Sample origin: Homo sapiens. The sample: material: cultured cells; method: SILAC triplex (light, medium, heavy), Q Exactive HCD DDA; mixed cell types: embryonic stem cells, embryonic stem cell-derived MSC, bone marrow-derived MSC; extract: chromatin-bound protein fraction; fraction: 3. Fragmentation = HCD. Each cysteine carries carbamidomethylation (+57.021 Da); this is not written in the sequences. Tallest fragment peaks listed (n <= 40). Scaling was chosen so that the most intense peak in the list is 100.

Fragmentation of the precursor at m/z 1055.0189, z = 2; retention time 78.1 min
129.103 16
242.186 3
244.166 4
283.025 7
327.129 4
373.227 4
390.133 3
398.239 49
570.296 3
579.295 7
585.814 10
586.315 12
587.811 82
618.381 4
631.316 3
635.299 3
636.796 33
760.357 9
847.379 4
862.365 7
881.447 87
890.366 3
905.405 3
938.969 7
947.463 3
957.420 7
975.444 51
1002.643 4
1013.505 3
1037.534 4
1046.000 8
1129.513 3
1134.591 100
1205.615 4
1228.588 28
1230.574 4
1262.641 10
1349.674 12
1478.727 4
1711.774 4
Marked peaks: 244.166 y(2), 398.239 y(4), 881.447 y(10), 1037.534 y(12), 1134.591 y(13), 1205.615 y(14), 1262.641 y(15), 1349.674 y(16), 1478.727 y(17), 242.186 b(2), 373.227 b(3), 631.316 b(5), 760.357 b(6), 847.379 b(7), 975.444 b(9), 1129.513 b(11), 1228.588 b(12), 1711.774 b(18), 129.103 y(1)-H2O, 957.420 b(9)-H2O, 1046.000 parent-H2O++, 390.133 internal MEE
First choice: IKMEEESGAPGVPSGNGAPGPK 99%
Modifications: none | Molecular formula: C89H145N25O32S | Calculated monoisotopic mass: 2108.0208 Da | Precursor error: +1.2 ppm | Bond coverage: 12 of 21 | Source protein: Heterogeneous nuclear ribonucleoprotein M (HNRNPM, P52272) | Protein positions: 16-37 | Taxon: Homo sapiens | Measured neutral mass: 2108.023 Da | Order taken from the database: I1-K2, P13-A18, P19-G20, P21-K22